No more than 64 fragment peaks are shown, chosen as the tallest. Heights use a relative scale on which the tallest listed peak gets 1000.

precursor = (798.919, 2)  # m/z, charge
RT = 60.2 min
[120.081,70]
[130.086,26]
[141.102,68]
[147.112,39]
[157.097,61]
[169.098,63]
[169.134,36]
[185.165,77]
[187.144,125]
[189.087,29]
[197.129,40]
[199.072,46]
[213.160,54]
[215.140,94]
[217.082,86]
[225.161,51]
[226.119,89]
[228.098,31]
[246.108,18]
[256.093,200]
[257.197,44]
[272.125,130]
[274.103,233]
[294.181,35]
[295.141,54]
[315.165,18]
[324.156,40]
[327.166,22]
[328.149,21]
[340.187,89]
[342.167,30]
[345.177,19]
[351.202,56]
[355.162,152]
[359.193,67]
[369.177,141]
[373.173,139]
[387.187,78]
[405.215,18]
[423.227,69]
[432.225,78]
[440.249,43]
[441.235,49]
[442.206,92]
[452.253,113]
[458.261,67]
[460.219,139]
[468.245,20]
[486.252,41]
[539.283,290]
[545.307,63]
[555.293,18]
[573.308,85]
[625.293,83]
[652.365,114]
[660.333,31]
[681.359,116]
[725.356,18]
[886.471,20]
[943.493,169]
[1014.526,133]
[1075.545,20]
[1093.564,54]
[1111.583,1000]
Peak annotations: 120.081: Imm-F; 130.086: y1-NH3; 141.102: internal-PA-CO; 147.112: y1; 157.097: b2; 169.098: internal-PA; 187.144: internal-TL-CO; 189.087: internal-ST; 197.129: internal-TL-H2O; 199.072: internal-DT-H2O; 215.140: internal-TL; 217.082: internal-DT; 226.119: internal-PAG; 228.098: internal-STG-H2O; 246.108: internal-STG; 256.093: internal-GDT-H2O; 272.125: b3; 274.103: internal-GDT; 294.181: y2; 345.177: a4; 351.202: y3; 355.162: b4-H2O; 359.193: internal-ISTG; 373.173: b4; 387.187: internal-GDTL; 405.215: internal-GSFI; 452.253: y4; 458.261: a5; 460.219: internal-PAGSF; 468.245: b5-H2O; 486.252: b5; 539.283: y5; 573.308: internal-PAGSFI; 652.365: y6; 886.471: y8; 943.493: y9; 1014.526: y10; 1093.564: y11-H2O; 1111.583: y11
Suggested sequence: VGDTLPAGSFISTGFK [near certain]
Chemical formula: C73H113N17O23
Calculated monoisotopic mass: 1595.8195 Da
Observed mass: 1595.823 Da
Order not shown by the fragments: V1-G2, S9-F10

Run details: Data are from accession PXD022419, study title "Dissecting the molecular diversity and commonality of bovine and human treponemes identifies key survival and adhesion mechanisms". Conditions of this sample: material: cell pellet. Protein digestion was performed with trypsin. Data acquired on Q Exactive.